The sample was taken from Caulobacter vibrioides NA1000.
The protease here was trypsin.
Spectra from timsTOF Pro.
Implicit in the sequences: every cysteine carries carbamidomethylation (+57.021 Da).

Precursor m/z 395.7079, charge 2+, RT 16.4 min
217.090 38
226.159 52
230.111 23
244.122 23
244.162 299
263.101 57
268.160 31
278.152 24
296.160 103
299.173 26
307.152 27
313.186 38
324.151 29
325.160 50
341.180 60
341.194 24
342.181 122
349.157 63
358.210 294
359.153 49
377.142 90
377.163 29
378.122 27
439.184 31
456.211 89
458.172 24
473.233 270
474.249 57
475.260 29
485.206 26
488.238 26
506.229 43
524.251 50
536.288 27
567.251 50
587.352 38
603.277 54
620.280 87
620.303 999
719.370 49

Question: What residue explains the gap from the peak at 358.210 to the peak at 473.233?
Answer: Delta = 115.023; match: aspartate (D) (residue mass 115.027).

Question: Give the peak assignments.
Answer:
244.162 y2 +PK
358.210 y3 +N
473.233 y4 +D
620.303 y5 +F
719.370 y6 +V
341.180 y3-17
456.211 y4-17
603.277 y5-17
263.101 int FD
377.142 int FDN

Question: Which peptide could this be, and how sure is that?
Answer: AVFDNPK (0.99)

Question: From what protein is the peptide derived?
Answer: Periplasmic multidrug efflux lipoprotein (CCNA_00851, A0A0H3C5Q7), residues 279 to 285.

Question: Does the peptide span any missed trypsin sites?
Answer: No, none.